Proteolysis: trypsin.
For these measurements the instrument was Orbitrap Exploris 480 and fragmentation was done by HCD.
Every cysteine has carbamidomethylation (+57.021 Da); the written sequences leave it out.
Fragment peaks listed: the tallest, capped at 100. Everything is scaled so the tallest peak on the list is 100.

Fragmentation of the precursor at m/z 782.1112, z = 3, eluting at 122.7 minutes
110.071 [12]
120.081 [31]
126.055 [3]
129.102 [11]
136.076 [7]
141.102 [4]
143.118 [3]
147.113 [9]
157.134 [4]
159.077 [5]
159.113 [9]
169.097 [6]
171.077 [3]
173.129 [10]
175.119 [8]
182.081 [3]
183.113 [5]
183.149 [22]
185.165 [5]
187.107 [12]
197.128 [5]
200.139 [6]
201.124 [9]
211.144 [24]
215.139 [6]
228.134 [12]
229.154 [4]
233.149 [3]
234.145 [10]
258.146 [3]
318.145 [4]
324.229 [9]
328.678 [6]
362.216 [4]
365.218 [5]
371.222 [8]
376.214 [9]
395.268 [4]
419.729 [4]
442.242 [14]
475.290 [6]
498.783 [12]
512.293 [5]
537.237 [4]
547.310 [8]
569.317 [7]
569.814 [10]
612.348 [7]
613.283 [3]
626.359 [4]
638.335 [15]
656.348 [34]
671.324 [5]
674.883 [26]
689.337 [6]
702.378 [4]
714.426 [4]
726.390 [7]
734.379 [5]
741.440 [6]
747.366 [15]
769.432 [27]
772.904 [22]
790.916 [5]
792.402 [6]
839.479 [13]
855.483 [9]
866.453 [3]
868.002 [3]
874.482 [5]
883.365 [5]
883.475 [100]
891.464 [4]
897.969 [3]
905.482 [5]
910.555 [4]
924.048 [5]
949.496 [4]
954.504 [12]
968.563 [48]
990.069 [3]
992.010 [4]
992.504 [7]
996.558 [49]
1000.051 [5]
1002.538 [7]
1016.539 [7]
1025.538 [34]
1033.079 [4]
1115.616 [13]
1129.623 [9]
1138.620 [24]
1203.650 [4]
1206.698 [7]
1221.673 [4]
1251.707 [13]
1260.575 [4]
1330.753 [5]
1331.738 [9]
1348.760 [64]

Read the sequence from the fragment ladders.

The neutral mass of the precursor (m/z 782.1112, 3+) is 2343.312 Da.

y series, read from the C-terminus, beginning at water plus a proton (19.018):
y1 147.113: +128.095 = K
y2 234.145: +87.032 = S
y4 475.290: +241.145 = a gap that may be L/I + Q (this step gives no order)
y5 612.348: +137.058 = H
y6 726.390: +114.042 = N
y7 839.479: +113.089 = L/I
y8 954.504: +115.025 = D
y9 1025.538: +71.034 = A
y10 1138.620: +113.082 = L/I
y11 1251.707: +113.087 = L/I
y12 1348.760: +97.053 = P
How far from the last y ion to MH+? 995.56 = a gap, not read here

In the b series, reading runs from the N-terminus and begins at a proton (1.007):
b(n) 512.293: +511.286 = a gap, not read here
b(n) 569.317: +57.024 = G
b(n) 656.348: +87.031 = S
b(n) 769.432: +113.084 = L/I
b(n) 883.475: +114.043 = N
b(n) 996.558: +113.083 = L/I
b(n) 1206.698: +210.140 = a gap that may be L/I + P (this step gives no order)

Together the steps give [gap 511.286]GSLNLPLLADLNH[gap 241.145]SK, with each open stretch written as its mass. Leu and Ile weigh the same, so both are written L.

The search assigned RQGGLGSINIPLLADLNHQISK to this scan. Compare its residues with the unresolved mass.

RQGGL weighs 511.287, for the gap of 511.286.
QI weighs 241.143, for the gap of 241.145.
Calculated mass 2343.302 Da; observed 2343.312 Da.

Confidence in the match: almost certain, 99%
Annotation: imm. H 110.071 | y1-H2O 129.102 | y1 147.113 | internal SI-CO 173.129 | internal SI-H2O 183.113 | internal IP-CO 183.149 | internal IN-CO 200.139 | internal SI 201.124 | internal IP 211.144 | internal IN 228.134 | y2 234.145 | internal LGS 258.146 | internal IPL 324.229 | b7^2+ 328.678 | b8-H2O^2+ 376.214 | internal PLLA 395.268 | b9^2+ 442.242 | y4 475.290 | b10^2+ 498.783 | b5 512.293 | b11^2+ 547.310 | b6 569.317 | y10^2+ 569.814 | y5 612.348 | y11^2+ 626.359 | b7-H2O 638.335 | b7 656.348 | y12^2+ 674.883 | y6 726.390 | a8 741.440 | b8 769.432 | y7 839.479 | a9 855.483 | b9-NH3 866.453 | b9 883.475 | y8 954.504 | a10 968.563 | b10 996.558 | y9 1025.538 | y10 1138.620 | b12 1206.698 | y11 1251.707 | y12-H2O 1330.753 | y12-NH3 1331.738 | y12 1348.760